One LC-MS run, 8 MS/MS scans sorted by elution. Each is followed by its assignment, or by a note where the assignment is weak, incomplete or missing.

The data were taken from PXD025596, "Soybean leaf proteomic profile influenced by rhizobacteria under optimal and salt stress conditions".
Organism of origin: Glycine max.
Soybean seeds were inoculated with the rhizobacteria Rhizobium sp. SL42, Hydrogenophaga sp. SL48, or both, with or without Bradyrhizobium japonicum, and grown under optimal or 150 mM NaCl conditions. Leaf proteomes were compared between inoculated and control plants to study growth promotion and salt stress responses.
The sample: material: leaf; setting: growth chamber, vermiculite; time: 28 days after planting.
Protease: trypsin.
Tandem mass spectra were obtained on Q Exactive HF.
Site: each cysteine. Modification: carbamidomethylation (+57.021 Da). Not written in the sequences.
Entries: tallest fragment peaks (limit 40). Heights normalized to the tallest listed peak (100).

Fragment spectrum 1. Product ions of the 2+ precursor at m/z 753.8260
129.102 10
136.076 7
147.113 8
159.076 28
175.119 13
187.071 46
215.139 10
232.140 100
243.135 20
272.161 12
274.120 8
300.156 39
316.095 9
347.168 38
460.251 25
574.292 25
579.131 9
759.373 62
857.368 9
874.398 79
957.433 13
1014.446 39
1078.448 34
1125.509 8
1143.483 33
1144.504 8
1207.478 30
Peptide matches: {"DAIEGM[Oxidation]N[Deamidated]GQNLDGR": "very high, 99%"}
Share of listed intensity explained: 77%
Assignments:
- y2, 232.14
- y8, 874.40
- y7, 759.37
- b2, 187.07
- b3, 300.16
- y3, 347.17
- y10, 1078.45
- a2, 159.08
- y5, 574.29
- y4, 460.25
- int. IE, 243.14
- y1, 175.12
- y9-CH4SO, 957.43
- a3, 272.16
- int. IE-CO, 215.14
- y8-NH3, 857.37

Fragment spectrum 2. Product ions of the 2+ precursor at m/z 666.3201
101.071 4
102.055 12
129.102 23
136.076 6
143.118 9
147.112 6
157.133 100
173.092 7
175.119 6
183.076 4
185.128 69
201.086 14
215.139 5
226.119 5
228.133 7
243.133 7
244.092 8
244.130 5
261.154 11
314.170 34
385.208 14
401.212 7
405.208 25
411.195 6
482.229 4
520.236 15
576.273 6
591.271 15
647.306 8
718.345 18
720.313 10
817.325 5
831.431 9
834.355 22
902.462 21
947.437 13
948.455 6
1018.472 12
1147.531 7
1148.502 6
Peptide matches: {"ALEALNEADGSNK": "very high, 99%"}
Share of listed intensity explained: 77%
Source protein: H15 domain-containing protein (LOC100802642, I1MBW3)
Location: 22-34
Assignments:
- a2, 157.13
- b2, 185.13
- b3, 314.17
- y4, 405.21
- y1-H2O, 129.10
- y8, 834.36
- y6, 591.27
- y5, 520.24
- int. EA, 201.09
- b4, 385.21
- y9, 947.44
- immonium E, 102.06
- y10, 1018.47
- y2, 261.15
- y7, 720.31
- int. NE, 244.09
- int. LE, 243.13
- int. LN, 228.13
- int. EA-CO, 173.09
- y1, 147.11
- y8-NH3, 817.33
- int. LE-CO, 215.14
- y2-NH3, 244.13
- int. EA-H2O, 183.08

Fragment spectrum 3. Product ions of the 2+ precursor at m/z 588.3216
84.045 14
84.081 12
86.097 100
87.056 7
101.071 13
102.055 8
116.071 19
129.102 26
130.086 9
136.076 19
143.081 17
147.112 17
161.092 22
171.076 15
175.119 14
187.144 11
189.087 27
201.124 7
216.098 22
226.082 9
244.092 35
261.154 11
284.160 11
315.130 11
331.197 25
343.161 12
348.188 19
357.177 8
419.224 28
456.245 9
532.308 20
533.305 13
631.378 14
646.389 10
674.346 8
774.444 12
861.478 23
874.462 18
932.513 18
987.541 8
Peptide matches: {"STLDQVIASNK": "very high, 99%"}
Share of listed intensity explained: 68%
Assignments:
- immonium L/I, 86.10
- int. DQ, 244.09
- y4, 419.22
- b2, 189.09
- y1-H2O, 129.10
- a2, 161.09
- int. DQ-CO, 216.10
- y5, 532.31
- y3, 348.19
- y8, 874.46
- y1, 147.11
- b2-H2O, 171.08
- immonium Q-NH3, 84.05
- y6, 631.38
- immonium Q, 101.07
- immonium K-NH3, 84.08
- int. DQV, 343.16
- b3-H2O, 284.16
- y2, 261.15
- int. LDQV, 456.25
- y1-NH3, 130.09
- y9, 987.54
- int. LDQ, 357.18
- immonium N, 87.06

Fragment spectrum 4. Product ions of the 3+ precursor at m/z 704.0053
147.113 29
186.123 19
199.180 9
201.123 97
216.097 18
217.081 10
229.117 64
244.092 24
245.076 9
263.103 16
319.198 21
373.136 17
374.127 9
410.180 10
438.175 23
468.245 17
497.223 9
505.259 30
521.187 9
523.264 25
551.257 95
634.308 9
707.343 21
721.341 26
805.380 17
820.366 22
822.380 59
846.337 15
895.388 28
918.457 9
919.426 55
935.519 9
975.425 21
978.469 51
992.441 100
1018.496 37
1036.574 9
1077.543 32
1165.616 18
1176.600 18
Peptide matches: {"GDQHLPN[Deamidated]GVVVPGNNNSFDK via the M+1 peak": "high, 90%"}
Share of listed intensity explained: 42%
Source protein: 1,4-alpha-glucan-branching enzyme 1, chloroplastic/amyloplastic (LOC100785968, I1NAK8)
Location: 689-708
Assignments:
- y9, 992.44
- b5, 551.26
- b9, 919.43
- b10, 1018.50
- y1, 147.11
- y8, 895.39
- a5, 523.26
- b4, 438.18
- b8, 820.37
- y9-NH3, 975.43
- int. PN[Deamidated]GVV, 468.25
- a4, 410.18
Looks chimeric with: VEFDEEGKVVGVTSEGETAK (3+, m/z 704.01): b2 229.12, y3 319.20, y5 505.26, y6 634.31, y7 721.34, y8 822.38, y10 978.47, y11 1077.54

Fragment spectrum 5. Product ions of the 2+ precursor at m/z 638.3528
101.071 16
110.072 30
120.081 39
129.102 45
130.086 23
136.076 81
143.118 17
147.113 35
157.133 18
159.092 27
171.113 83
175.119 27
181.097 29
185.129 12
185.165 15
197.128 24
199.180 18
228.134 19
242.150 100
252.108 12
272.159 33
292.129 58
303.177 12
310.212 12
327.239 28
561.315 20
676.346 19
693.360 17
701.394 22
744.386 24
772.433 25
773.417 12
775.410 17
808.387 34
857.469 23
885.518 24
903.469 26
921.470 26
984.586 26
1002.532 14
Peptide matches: {"SAIVQVDAAPFR via the M+2 peak": "high, 95%"}
Share of listed intensity explained: 18%
Source protein: 40S ribosomal protein S8 (LOC100813170, C6T968)
Location: 100-111
Assignments:
- immonium F, 120.08
- b3, 272.16
- y1, 175.12
- y8, 903.47
- y5, 561.32
- y6, 676.35
- y7, 775.41
- immonium Q, 101.07
- y9, 1002.53

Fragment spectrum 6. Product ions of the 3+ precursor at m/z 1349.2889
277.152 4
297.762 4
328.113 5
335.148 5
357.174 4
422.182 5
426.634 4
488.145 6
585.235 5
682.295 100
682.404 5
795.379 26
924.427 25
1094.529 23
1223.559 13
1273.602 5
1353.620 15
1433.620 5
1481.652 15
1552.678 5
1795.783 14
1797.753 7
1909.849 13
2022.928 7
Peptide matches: {"LITPEGEKEFECPDDVYILDQAEEEGLELPYSCR via the M+2 peak": "moderate, 80%", "LITPEGEKEFECPDDVYILDQ[Deamidated]AEEEGLELPYSCR via the M+1 peak": "very low, 10%"}
The 1 Da shift has two readings: isotope or deamidation.
Source protein: Ferredoxin (LOC100808254, I1LTF4)
Location: 56-89
Assignments for the leading candidate:
- y5, 682.30
- y6, 795.38
- y7, 924.43
- y9, 1094.53
- y12, 1481.65
- y15, 1795.78
- y10, 1223.56
- b17, 2022.93
- int. CPDD, 488.15
- int. PDD, 328.11
- y13, 1552.68
- y3, 422.18
- b22-NH3²⁺, 1273.60
- y2, 335.15
- y4, 585.24
- int. LDQ, 357.17
- int. YI, 277.15

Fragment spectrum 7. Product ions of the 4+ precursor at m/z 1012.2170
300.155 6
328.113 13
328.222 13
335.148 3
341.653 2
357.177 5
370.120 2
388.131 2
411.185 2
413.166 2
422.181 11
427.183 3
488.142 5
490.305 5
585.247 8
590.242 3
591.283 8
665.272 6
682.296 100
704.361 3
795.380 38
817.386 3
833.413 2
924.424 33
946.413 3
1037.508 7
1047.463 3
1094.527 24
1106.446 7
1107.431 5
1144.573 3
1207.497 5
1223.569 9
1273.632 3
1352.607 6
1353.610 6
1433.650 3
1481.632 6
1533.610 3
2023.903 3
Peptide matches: {"LITPEGEKEFECPDDVYILDQAEEEGLELPYSCR via the M+2 peak": "high, 85%", "LITPEGEKEFECPDDVYILDQ[Deamidated]AEEEGLELPYSCR via the M+1 peak": "very low, 5%"}
The 1 Da shift has two readings: isotope or deamidation.
Share of listed intensity explained: 87%
Source protein: Ferredoxin (LOC100808254, I1LTF4)
Location: 56-89
Assignments for the leading candidate:
- y5, 682.30
- y6, 795.38
- y7, 924.42
- y9, 1094.53
- int. PDD, 328.11
- b3, 328.22
- y3, 422.18
- y10, 1223.57
- y4, 585.25
- y8, 1037.51
- y11 M+1, 1353.61
- int. EGL, 300.16
- y5-NH3, 665.27
- y11, 1352.61
- y12, 1481.63
- int. LDQ, 357.18
- int. CPDD, 488.14
- y2, 335.15
- b11, 1273.63
- int. PDDV, 427.18
- b10, 1144.57
- y16-NH3²⁺, 946.41
- b12, 1433.65
- int. PDDVY, 590.24
- int. PEGE, 413.17
- y5²⁺, 341.65
- int. EEE, 388.13
- int. EEE-H2O, 370.12

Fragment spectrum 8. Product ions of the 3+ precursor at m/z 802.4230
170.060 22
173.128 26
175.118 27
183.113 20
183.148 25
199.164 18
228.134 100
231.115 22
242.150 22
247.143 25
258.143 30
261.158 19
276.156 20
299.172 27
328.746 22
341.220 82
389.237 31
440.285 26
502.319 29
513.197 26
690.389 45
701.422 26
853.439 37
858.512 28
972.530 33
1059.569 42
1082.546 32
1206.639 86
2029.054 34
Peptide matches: {"AGVLVGSGMGGLTVFSDGVQALIEK": "high, 90%"}
Share of listed intensity explained: 60%
Assignments:
- b3, 228.13
- y11, 1206.64
- b4, 341.22
- y10, 1059.57
- y9, 972.53
- b13-H2O, 1082.55
- y3, 389.24
- y2-H2O, 258.14
- y4, 502.32
- int. VQA, 299.17
- b5, 440.29
- y6, 701.42
- int. VF, 247.14
- y2, 276.16